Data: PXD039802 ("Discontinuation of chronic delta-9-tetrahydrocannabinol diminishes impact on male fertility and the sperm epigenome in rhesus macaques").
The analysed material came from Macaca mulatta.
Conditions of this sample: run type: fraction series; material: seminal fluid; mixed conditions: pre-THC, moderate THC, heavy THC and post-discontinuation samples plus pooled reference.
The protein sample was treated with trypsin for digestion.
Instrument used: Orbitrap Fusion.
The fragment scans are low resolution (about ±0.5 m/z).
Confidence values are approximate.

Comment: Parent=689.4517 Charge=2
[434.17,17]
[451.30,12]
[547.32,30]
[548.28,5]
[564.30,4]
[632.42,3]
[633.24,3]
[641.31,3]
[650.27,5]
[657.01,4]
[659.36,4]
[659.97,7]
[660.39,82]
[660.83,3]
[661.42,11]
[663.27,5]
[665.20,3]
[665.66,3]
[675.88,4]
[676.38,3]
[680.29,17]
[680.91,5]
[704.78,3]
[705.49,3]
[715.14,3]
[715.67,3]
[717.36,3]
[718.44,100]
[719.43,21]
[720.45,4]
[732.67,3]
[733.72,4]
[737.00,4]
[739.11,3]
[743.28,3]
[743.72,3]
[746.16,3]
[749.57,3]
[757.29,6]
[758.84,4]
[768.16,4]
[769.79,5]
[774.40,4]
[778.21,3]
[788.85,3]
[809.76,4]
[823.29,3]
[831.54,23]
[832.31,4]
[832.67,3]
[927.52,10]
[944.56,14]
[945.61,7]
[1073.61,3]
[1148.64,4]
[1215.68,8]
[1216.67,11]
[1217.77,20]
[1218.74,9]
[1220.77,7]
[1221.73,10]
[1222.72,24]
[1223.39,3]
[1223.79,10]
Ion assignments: 434.17: b1+, 451.30: y1+, 547.32: b2+, 548.28: b2+ isotope, 564.30: y2+, 632.42: a3+, 660.39: b3+, 680.29: parent-H2O++, 718.44: y4+, 719.43: y4+ isotope, 831.54: y5+, 927.52: b6+, 944.56: y6+, 945.61: y6+ isotope
Top hit: (+304.21)-EILPGLK(+304.21)
Confidence in the match: 0.99
Mods: a TMTpro tag on the N-terminus and a TMTpro tag on K7
Precursor mass error: +0.0 ppm
Intensity explained: 57%
Backbone bonds with an ion: 5 of 6
Order taken from the database: P4-G5